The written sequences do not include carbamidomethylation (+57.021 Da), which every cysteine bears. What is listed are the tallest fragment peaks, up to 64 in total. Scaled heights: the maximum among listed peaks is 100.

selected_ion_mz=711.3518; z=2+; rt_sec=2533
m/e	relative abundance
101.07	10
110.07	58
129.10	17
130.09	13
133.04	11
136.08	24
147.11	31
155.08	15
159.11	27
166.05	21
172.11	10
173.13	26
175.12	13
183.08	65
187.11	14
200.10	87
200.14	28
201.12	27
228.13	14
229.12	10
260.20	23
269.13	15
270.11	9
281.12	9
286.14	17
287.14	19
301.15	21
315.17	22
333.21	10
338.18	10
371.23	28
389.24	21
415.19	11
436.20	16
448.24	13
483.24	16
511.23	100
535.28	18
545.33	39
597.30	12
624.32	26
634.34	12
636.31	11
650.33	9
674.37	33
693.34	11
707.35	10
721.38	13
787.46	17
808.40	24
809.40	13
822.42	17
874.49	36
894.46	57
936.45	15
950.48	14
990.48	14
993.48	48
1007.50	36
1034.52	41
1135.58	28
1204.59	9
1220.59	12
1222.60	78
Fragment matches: Q immonium (101.07), y(1)-H2O (129.10), y(1)-NH3 (130.09), C(cam) immonium (133.04), y(1) (147.11), a(2) (172.11), b(2)-NH3 (183.08), b(2) (200.10), y(2) (260.20), b(3)-H2O (269.13), b(3)-NH3 (270.11), int. EGV (286.14), b(3) (287.14), y(3)-H2O (371.23), y(3) (389.24), int. EGVE (415.19), y(5) (545.33), y(6) (674.37), y(7) (787.46), y(8) (874.49), y(9) (1034.52), y(10) (1135.58), y(11)-H2O (1204.59), y(11) (1222.60)
Peptide call: AQSTCSLEGVEIK 99%
Mods: only the fixed ones | Intensity explained: 44% | Backbone bonds with an ion: 10 of 12 | Stretches of unproven order: A1-Q2, G9-V10

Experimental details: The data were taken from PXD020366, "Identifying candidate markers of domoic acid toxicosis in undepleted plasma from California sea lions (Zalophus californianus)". The sample originates from Zalophus californianus. Conditions of this sample: material: plasma, undepleted. Proteins were subjected to digestion with trypsin. Tandem mass spectra were obtained on Orbitrap Fusion Lumos.